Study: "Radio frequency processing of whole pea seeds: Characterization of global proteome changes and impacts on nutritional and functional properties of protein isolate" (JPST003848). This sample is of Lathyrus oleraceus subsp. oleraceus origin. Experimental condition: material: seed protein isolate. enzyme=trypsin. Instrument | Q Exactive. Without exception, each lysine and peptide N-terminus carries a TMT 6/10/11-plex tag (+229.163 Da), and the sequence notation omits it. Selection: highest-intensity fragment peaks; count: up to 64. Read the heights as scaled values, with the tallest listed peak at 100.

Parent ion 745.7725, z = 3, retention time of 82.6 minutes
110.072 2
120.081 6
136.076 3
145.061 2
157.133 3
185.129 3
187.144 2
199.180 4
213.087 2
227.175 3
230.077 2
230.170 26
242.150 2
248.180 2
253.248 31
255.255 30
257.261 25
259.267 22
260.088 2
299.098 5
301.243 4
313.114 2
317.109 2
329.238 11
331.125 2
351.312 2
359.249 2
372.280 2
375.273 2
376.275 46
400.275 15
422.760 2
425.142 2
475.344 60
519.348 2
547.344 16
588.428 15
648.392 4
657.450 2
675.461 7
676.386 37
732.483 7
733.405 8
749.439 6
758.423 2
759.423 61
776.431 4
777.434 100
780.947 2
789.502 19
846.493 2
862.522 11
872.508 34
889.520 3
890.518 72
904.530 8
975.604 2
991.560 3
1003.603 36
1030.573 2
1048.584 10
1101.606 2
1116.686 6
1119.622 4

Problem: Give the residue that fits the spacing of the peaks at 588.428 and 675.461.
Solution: Between the peaks lies a gap of 87.033, matching serine (S), for which the residue mass is 87.032.

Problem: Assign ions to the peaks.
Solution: 376.275 = y1 +K, 475.344 = y2 +V, 588.428 = y3 +I, 675.461 = y4 +S, 732.483 = y5 +G, 789.502 = y6 +G, 904.530 = y7 +D, 991.560 = y8 +S, 1048.584 = y9 +G, 1119.622 = y10 +A, 329.238 = b1 +V, 400.275 = b2 +A, 547.344 = b3 +F, 676.386 = b4 +E, 777.434 = b5 +T, 890.518 = b6 +I, 1003.603 = b7 +I, 1116.686 = b8 +L, 359.249 = y1-NH3, 657.450 = y4-H2O, 1030.573 = y9-H2O, 1101.606 = y10-H2O, 759.423 = b5-H2O, 872.508 = b6-H2O, 301.243 = a1, 372.280 = a2, 519.348 = a3, 648.392 = a4, 749.439 = a5, 862.522 = a6, 975.604 = a7, 145.061 = internal-GS, 157.133 = internal-LA-CO, 185.129 = internal-LA, 199.180 = internal-II-CO, 227.175 = internal-II, 230.077 = internal-DGG, 242.150 = internal-LAG, 260.088 = internal-GSD, 317.109 = internal-GSDG, 331.125 = internal-AGSD, 120.081 = immonium F, 230.170 = tag ion

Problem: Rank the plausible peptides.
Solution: VAFETIILAGSDGGSIVK [firm, 99%]